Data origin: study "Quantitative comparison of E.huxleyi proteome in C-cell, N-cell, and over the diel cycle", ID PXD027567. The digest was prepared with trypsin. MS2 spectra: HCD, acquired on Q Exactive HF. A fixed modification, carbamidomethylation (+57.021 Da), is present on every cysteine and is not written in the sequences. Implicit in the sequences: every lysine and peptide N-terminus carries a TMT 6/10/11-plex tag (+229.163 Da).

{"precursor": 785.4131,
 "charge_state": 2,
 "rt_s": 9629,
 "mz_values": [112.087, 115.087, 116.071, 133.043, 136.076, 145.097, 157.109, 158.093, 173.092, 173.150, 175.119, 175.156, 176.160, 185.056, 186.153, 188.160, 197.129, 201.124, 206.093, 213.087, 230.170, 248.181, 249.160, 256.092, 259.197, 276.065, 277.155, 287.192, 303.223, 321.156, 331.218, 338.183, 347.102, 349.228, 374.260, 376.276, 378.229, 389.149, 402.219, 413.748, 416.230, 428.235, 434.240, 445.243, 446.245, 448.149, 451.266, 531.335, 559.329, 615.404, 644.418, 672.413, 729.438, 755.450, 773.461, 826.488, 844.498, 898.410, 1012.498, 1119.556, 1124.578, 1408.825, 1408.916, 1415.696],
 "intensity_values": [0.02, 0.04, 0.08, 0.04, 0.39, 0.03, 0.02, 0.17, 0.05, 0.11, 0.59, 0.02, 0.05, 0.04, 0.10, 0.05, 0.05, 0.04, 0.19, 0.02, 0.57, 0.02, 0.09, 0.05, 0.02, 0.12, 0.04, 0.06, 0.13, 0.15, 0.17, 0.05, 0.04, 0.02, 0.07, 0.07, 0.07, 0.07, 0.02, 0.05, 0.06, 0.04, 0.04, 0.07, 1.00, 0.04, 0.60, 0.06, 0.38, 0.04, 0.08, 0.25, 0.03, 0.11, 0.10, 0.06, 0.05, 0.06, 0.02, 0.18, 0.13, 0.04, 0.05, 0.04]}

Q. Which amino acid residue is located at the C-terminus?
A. R (arginine).

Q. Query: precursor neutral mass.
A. First m/z − 1.00728, then × 2: 1568.812 Da.

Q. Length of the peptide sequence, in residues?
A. Peptide length = 11 residues.

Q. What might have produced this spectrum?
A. TDLLTACDLYR, 99%

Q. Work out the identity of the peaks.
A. 446.245 b(2), 451.266 y(3), 175.119 y(1), 230.170 tag ion, 136.076 immonium Y, 559.329 b(3), 672.413 b(4), 1119.556 b(8), 331.218 b(1), 158.093 y(1)-17, 321.156 y(2)-17, 303.223 a(1), 1124.578 y(9), 276.065 int(CD), 755.450 b(5)-18, 773.461 b(5), 249.160 int(LY-28), 644.418 a(4), 389.149 int(CDL), 826.488 b(6)-18, 898.410 y(7), 531.335 a(3), 338.183 y(2), 844.498 b(6), 173.092 int(TA), 434.240 y(3)-17, 428.235 b(2)-18, 347.102 int(ACD), 448.149 int(TACD), 277.155 int(LY), 133.043 immonium C(cam), 145.097 int(TA-28), 157.109 y(1)-18, 112.087 immonium R-17

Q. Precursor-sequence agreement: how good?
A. The error is +2.9 ppm relative to the theoretical m/z of 785.4108.

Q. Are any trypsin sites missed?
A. Zero.

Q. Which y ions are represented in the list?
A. y1, y2, y3, y7 and y9.